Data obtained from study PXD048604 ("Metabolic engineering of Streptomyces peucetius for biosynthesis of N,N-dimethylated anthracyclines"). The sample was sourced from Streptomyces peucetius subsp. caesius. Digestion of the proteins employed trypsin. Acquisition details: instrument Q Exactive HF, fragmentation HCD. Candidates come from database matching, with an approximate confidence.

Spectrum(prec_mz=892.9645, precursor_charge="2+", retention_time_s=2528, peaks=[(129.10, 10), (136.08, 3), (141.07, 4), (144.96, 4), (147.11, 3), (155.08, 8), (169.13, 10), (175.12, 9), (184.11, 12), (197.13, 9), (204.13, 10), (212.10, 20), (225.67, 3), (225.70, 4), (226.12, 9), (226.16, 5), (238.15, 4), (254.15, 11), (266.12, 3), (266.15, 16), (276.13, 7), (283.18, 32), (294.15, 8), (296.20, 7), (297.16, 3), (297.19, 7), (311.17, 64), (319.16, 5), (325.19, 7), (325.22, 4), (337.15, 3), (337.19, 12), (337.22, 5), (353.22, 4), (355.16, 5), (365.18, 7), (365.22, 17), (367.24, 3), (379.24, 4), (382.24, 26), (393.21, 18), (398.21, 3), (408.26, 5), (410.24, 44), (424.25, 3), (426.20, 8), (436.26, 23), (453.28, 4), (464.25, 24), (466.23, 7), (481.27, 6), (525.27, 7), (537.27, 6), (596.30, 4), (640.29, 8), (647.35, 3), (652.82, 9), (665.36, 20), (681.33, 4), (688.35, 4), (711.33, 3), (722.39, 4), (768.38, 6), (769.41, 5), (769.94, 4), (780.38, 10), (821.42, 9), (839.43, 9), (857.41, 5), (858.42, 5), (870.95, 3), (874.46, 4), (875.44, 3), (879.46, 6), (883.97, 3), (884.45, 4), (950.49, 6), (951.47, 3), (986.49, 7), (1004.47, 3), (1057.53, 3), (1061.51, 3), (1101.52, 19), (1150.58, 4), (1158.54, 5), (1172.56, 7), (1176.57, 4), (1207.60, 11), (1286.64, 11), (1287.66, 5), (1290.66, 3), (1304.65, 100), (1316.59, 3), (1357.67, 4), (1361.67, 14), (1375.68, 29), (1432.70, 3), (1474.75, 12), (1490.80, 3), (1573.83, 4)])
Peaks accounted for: y13 1304.65, b3 311.17, b4 410.24, a3 283.18, y14 1375.68, a4 382.24, b2 212.10, y6 665.36, a2 184.11, y15 1474.75, y13-H2O 1286.64, y12 1207.60, internal-PV-CO 169.13, y1-H2O 129.10, y7 780.38, y2 204.13, internal-PV 197.13, y13²⁺ 652.82, internal-APG 226.12, internal-PGAEA 426.20, internal-PG 155.08, internal-PGAEAV 525.27, internal-VAPG 325.19, internal-PVV 296.20, y4 466.23, y8 879.46, y5 537.27, y9 950.49, b5 481.27, internal-PGAE 355.16, y3 319.16, y14-H2O 1357.67, a5 453.28, y14²⁺ 688.35, precursor-NH3²⁺ 884.45, y11 1150.58, y16 1573.83, y1 147.11, internal-PVVA 367.24, internal-APGA 297.16, y6-H2O 647.35
Likeliest peptide: (cam)-GPVVAPGAEAVDKAFDGK (confidence 0.70); else anything else (confidence 0.30)
Neutral mass: 1783.914 Da